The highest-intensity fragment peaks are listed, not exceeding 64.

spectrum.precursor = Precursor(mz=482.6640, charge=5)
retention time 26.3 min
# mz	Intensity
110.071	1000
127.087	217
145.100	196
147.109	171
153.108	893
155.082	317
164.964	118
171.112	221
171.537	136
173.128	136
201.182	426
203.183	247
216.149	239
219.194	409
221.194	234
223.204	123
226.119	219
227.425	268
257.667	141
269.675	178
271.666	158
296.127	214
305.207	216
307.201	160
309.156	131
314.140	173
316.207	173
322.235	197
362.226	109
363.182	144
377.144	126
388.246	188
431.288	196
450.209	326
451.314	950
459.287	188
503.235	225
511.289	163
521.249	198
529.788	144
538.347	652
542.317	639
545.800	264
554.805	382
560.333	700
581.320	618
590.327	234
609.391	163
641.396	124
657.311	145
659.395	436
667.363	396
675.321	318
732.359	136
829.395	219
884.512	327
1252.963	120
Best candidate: (itraq8)-T(-h2o)ATVPQHSAPGPGPTDASK(itraq8)
ID confidence: strong
Modified residues: an iTRAQ 8-plex tag on the N-terminus, dehydration on T1 and an iTRAQ 8-plex tag on K19
Elemental formula: C91[13C]14H169N29[15N]2O33
Theoretical neutral mass: 2408.2909 Da
Share of listed intensity explained: 57%
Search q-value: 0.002
Protein: Filamin A (FLNA, A0A452E7C9)
Residues: 2541-2559
Protein's organism: Capra hircus
Fragment assignments: 451.31 is y1; 538.35 is y2; 269.68 is y2++; 609.39 is y3; 388.25 is b1; 459.29 is b2; 560.33 is b3; 659.40 is b4; 884.51 is b6; 511.29 is b7++; 554.81 is b8++; 590.33 is b9++; 667.36 is b11++; 529.79 is y8-H2O++; 542.32 is b3-H2O; 641.40 is b4-H2O; 545.80 is b8-H2O++; 581.32 is b9-H2O++; 431.29 is a2; 127.09 is int. PG-CO; 155.08 is int. PG; 226.12 is int. PQ; 309.16 is int. PGPG; 450.21 is int. PQHS; 110.07 is imm(H)

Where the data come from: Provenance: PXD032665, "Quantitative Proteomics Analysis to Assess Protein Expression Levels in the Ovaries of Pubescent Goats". Source organism: Capra hircus. Sample details: strain: Anhui white goat; material: ovary; itraq mix: prepubertal and pubertal ovaries. Proteins were proteolysed with trypsin. What were the spectra measured on? Q Exactive HF.